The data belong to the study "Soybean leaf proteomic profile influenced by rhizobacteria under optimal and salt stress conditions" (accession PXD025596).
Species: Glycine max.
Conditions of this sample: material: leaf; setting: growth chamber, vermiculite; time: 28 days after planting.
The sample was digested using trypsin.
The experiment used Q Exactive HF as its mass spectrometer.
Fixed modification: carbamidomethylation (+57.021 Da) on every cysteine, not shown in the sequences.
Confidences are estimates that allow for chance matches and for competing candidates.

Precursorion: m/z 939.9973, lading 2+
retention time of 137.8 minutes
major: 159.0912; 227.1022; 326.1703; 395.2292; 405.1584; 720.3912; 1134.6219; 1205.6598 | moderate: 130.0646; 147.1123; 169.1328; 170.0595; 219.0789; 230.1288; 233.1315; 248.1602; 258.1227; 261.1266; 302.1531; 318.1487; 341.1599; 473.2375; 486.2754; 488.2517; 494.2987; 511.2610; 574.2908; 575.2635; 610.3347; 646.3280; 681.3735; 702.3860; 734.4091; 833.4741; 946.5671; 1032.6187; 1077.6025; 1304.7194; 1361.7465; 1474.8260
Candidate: WAM(ox)LGVAGMLLPEVFTK
Probability: 99%
Close rivals: -
Mods: oxidation on M3; Chemical formula: C88H139N19O22S2; Calculated mass: 1877.9783 Da; Error: +0.9 ppm; Share of listed intensity explained: 88%; Order not fixed by the main ion series: W1-A2, P12-E13
Identified fragments:
ion	m/z
y1	147.11
imm(W)	159.09
internal AM(ox)	219.08
internal PE	227.10
a2	230.13
internal M(ox)L-CO	233.13
y2	248.16
b2	258.12
internal M(ox)L	261.13
internal GML	302.15
internal M(ox)LG	318.15
internal PEV	326.17
b3-CH4SO	341.16
y3	395.23
b3	405.16
internal PEVF	473.24
y4	494.30
b5	575.26
b6-CH4SO	610.33
y13++	681.37
y6-H2O	702.39
y6	720.39
y7	833.47
y8	946.57
y9	1077.60
y10	1134.62
y11	1205.66
y12	1304.72
y13	1361.75
y14	1474.83